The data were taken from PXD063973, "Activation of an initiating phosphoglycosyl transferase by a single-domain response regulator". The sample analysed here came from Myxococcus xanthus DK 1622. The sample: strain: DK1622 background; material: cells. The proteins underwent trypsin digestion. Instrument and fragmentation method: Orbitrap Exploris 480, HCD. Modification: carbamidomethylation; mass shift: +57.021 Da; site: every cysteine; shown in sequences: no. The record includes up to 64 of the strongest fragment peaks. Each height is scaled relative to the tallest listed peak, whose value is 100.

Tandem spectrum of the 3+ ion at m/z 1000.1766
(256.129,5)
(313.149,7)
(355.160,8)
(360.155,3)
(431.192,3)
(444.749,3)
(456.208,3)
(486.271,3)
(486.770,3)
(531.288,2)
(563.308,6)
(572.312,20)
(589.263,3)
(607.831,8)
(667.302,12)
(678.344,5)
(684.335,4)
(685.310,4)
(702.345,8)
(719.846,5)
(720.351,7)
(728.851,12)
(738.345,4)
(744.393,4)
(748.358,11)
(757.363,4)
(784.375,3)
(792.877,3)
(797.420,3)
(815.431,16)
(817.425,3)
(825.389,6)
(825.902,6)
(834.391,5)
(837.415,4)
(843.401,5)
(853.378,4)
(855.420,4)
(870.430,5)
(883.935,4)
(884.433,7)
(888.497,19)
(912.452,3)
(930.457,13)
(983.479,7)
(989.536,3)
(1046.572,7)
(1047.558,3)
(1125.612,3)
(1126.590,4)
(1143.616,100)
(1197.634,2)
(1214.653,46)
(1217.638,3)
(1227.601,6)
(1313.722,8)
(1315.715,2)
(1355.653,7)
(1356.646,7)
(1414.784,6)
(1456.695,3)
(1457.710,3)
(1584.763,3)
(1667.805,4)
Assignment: APFDGTLIDAPEQTGATVAPGTPLFNLER (prob. 0.50); APFDGTIIDAPEQTGATVAPGTPLFNLER (prob. 0.50)
Mass alone cannot separate the I and L versions.
Measured neutral mass: 2997.508 Da
Ions assigned for the first candidate: [(531.29, "y4"), (888.50, "y7"), (444.75, "y7^2+"), (989.54, "y8"), (1046.57, "y9"), (1143.62, "y10"), (572.31, "y10^2+"), (1214.65, "y11"), (607.83, "y11^2+"), (1313.72, "y12"), (431.19, "b4"), (589.26, "b6"), (702.35, "b7"), (815.43, "b8"), (930.46, "b9"), (1227.60, "b12"), (1355.65, "b13"), (1456.70, "b14"), (1584.76, "b16"), (486.27, "y8-18^2+"), (1125.61, "y10-18"), (1126.59, "y10-17"), (563.31, "y10-18^2+"), (1197.63, "y11-17"), (684.34, "b7-18"), (797.42, "b8-18"), (912.45, "b9-18"), (983.48, "b10-18"), (1667.81, "b17-18"), (256.13, "int. PGT"), (355.16, "int. PEQ"), (360.16, "int. PFD"), (456.21, "int. PEQT"), (486.77, "y8-18^2+ M+1"), (1356.65, "b13 M+1"), (1457.71, "b14 M+1")]